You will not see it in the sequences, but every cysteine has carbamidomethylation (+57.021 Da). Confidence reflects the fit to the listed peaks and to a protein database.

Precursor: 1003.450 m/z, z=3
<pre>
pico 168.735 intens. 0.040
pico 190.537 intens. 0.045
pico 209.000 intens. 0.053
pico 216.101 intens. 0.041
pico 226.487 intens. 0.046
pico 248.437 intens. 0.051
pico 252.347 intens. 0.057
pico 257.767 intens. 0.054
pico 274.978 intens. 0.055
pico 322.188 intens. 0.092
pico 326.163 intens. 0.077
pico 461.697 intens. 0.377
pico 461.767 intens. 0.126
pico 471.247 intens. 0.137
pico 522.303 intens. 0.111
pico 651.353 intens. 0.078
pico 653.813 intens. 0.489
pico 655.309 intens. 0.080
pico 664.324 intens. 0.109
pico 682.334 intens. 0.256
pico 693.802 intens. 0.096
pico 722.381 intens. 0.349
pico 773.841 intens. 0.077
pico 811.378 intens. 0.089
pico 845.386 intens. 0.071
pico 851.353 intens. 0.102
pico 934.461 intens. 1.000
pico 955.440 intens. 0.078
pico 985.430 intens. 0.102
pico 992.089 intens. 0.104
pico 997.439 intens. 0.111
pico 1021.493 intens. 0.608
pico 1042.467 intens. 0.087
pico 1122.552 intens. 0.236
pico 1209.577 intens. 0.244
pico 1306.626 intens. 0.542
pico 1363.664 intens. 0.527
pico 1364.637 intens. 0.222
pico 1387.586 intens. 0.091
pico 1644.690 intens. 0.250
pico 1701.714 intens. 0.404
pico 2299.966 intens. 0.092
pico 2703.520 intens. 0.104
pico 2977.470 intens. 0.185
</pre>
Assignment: WRQPNEGSSSQEEEGPSTSPDAESLFR with an M+1 precursor
Confidence in the match: fairly confident, 90%
Runners-up: none
Molecular formula: C125H187N37O50 | Bond coverage: 16 of 26 | Source protein: Melanoma-associated antigen 4 (MAGEA4, P43358) | Position in protein: 81-107 | Organism: Homo sapiens | Neutral mass: 3007.328 Da (M+1 peak)
Fragment ions:
<pre>
pico 168.735 intens. 0.040 "n/a"
pico 190.537 intens. 0.045 "n/a"
pico 209.000 intens. 0.053 "n/a"
pico 216.101 intens. 0.041 "n/a"
pico 226.487 intens. 0.046 "n/a"
pico 248.437 intens. 0.051 "n/a"
pico 252.347 intens. 0.057 "n/a"
pico 257.767 intens. 0.054 "n/a"
pico 274.978 intens. 0.055 "n/a"
pico 322.188 intens. 0.092 "y(2)+"
pico 326.163 intens. 0.077 "b(2)-NH3+"
pico 461.697 intens. 0.377 "n/a"
pico 461.767 intens. 0.126 "n/a"
pico 471.247 intens. 0.137 "b(3)+"
pico 522.303 intens. 0.111 "y(4)+"
pico 651.353 intens. 0.078 "y(5)+"
pico 653.813 intens. 0.489 "y(12)++"
pico 655.309 intens. 0.080 "n/a"
pico 664.324 intens. 0.109 "b(5)-H2O+"
pico 682.334 intens. 0.256 "b(5)+"
pico 693.802 intens. 0.096 "b(12)++"
pico 722.381 intens. 0.349 "y(6)+"
pico 773.841 intens. 0.077 "n/a"
pico 811.378 intens. 0.089 "b(6)+"
pico 845.386 intens. 0.071 "n/a"
pico 851.353 intens. 0.102 "b(15)++"
pico 934.461 intens. 1.000 "y(8)+"
pico 955.440 intens. 0.078 "b(8)+"
pico 985.430 intens. 0.102 "b(18)-NH3++"
pico 992.089 intens. 0.104 "n/a"
pico 997.439 intens. 0.111 "p-NH3+++"
pico 1021.493 intens. 0.608 "y(9)+"
pico 1042.467 intens. 0.087 "b(9)+"
pico 1122.552 intens. 0.236 "y(10)+"
pico 1209.577 intens. 0.244 "y(11)+"
pico 1306.626 intens. 0.542 "y(12)+"
pico 1363.664 intens. 0.527 "y(13)+"
pico 1364.637 intens. 0.222 "n/a"
pico 1387.586 intens. 0.091 "n/a"
pico 1644.690 intens. 0.250 "b(14)+"
pico 1701.714 intens. 0.404 "b(15)+"
pico 2299.966 intens. 0.092 "n/a"
pico 2703.520 intens. 0.104 "n/a"
pico 2977.470 intens. 0.185 "n/a"
</pre>

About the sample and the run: Derived from Homo sapiens. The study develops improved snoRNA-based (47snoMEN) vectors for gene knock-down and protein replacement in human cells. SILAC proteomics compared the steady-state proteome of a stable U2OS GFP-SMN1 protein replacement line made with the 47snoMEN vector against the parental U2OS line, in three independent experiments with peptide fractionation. Sample details: strain: U2OS; material: whole cell lysate; method: SILAC (light vs heavy arginine), Q Exactive Top10 DDA. The experiment used HCD for fragmentation.